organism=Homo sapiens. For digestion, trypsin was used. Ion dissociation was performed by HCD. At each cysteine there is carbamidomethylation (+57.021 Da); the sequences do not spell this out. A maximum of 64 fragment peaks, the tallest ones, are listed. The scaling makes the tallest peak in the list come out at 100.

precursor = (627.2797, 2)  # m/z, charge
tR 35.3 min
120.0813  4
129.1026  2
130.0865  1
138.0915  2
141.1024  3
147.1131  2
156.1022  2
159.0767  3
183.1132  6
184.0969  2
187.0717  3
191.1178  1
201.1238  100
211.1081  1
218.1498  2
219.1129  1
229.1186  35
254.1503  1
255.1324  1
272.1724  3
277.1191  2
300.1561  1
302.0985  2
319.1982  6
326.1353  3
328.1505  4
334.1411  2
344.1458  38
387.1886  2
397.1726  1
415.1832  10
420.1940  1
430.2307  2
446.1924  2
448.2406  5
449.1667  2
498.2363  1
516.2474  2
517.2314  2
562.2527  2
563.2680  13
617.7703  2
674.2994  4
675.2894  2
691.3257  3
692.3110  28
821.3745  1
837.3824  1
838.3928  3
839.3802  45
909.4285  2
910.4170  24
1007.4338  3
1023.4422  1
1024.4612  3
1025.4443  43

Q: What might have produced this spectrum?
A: DLDAFEN(deam)ETAK
How sure: secure, 99%
Other candidates: none

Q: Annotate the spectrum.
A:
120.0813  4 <imm(F)>
129.1026  2 <y1-H2O>
130.0865  1 <y1-NH3>
138.0915  2 <n/a>
141.1024  3 <n/a>
147.1131  2 <y1>
156.1022  2 <n/a>
159.0767  3 <internal-DA-CO>
183.1132  6 <n/a>
184.0969  2 <n/a>
187.0717  3 <internal-DA>
191.1178  1 <internal-AF-CO>
201.1238  100 <a2>
211.1081  1 <b2-H2O>
218.1498  2 <y2>
219.1129  1 <internal-AF>
229.1186  35 <b2>
254.1503  1 <n/a>
255.1324  1 <n/a>
272.1724  3 <n/a>
277.1191  2 <internal-FE>
300.1561  1 <internal-LDA>
302.0985  2 <n/a>
319.1982  6 <y3>
326.1353  3 <b3-H2O>
328.1505  4 <n/a>
334.1411  2 <internal-DAF>
344.1458  38 <b3>
387.1886  2 <a4>
397.1726  1 <b4-H2O>
415.1832  10 <b4>
420.1940  1 <y7++>
430.2307  2 <y4-H2O>
446.1924  2 <n/a>
448.2406  5 <y4>
449.1667  2 <n/a>
498.2363  1 <n/a>
516.2474  2 <n/a>
517.2314  2 <n/a>
562.2527  2 <b5>
563.2680  13 <y5>
617.7703  2 <n/a>
674.2994  4 <y6-H2O>
675.2894  2 <y6-NH3>
691.3257  3 <n/a>
692.3110  28 <y6>
821.3745  1 <y7-H2O>
837.3824  1 <n/a>
838.3928  3 <n/a>
839.3802  45 <y7>
909.4285  2 <n/a>
910.4170  24 <y8>
1007.4338  3 <y9-H2O>
1023.4422  1 <n/a>
1024.4612  3 <n/a>
1025.4443  43 <y9>

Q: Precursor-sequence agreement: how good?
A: With a calculated m/z of 627.2802, the error comes to -0.9 ppm.

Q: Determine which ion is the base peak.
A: What appears at m/z 201.1238 is a2, namely the first 2 residues (DL), charge 1+, minus CO.